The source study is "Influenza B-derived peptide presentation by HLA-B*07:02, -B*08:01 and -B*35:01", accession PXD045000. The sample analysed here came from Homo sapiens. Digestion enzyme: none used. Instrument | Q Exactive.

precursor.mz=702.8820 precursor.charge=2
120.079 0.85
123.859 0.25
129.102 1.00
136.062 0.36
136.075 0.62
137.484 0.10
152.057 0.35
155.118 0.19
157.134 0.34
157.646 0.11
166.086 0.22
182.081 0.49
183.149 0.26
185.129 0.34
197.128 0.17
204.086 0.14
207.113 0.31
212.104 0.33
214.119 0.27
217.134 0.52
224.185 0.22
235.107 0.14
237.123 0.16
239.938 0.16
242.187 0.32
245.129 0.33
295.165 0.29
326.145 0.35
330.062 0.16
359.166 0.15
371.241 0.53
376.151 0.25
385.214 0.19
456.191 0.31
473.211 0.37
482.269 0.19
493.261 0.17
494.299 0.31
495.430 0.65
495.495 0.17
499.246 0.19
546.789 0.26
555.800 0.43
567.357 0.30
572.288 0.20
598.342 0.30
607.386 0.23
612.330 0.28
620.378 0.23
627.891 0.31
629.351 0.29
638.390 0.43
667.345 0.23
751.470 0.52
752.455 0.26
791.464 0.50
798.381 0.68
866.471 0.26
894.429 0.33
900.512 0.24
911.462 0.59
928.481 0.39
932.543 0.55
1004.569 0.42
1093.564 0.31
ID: FPNNPVELKALY
Reliability: almost certain
Mods: none; Chemical formula: C67H101N15O18; Monoisotopic mass: 1403.7449 Da; Share of listed intensity explained: 41%; Backbone bonds with an ion: 8 of 11; Source protein: Dystonin (DST, Q03001); Protein positions: 299-310; Neutral mass: 1403.749 Da
Fragment ions:
120.079 → F immonium
136.075 → Y immonium
182.081 → y1
217.134 → a2
245.129 → b2
295.165 → y2
326.145 → internal-PNN
359.166 → b3
456.191 → b4-NH3
473.211 → b4
494.299 → y4
546.789 → b10-H2O++
555.800 → b10++
607.386 → y5
629.351 → y11++
638.390 → internal-PVELKA
798.381 → b7
894.429 → b8-NH3
911.462 → b8
932.543 → y8
1093.564 → b10-NH3